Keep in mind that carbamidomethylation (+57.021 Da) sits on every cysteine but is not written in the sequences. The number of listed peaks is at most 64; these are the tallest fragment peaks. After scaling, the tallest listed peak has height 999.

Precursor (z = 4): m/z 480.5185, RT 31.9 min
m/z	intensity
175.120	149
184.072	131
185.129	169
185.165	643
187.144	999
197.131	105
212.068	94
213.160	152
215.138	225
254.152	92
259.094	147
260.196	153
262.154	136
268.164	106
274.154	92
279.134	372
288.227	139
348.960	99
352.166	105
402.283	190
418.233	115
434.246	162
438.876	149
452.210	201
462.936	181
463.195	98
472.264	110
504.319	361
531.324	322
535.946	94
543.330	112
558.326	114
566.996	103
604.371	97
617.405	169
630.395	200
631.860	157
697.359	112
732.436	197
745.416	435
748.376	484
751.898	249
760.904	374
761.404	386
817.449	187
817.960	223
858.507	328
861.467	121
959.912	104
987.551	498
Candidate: LATIEEFKEIDVEVRK (0.99)
Modified residues: none
Precursor mass error: +2.0 ppm
Matched intensity: 35%
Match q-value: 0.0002
From protein: Pyruvate dehydrogenase E1 component subunit alpha (PDHA2, A0A8U0SWV0)
Residues: 330-345
Precursor neutral mass: 1918.045 Da
Assignments: b2 at 185.129; b3-H2O at 268.164; y3 at 402.283; y4 at 531.324; y9 2+ at 558.326; y5 at 630.395; y10 2+ at 631.860; y6 at 745.416; y12-H2O 2+ at 751.898; y12 2+ at 760.904; y12 2+ 13C at 761.404; y13 2+ at 817.449; y7 at 858.507; y8 at 987.551

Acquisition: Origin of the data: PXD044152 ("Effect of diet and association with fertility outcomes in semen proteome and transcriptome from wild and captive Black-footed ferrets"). Sample: Mustela nigripes. The sample: material: semen (pooled by diet group); method: C18 nanoLC 60 min, Orbitrap Exploris 480, data-dependent acquisition. The peptides result from digestion with trypsin.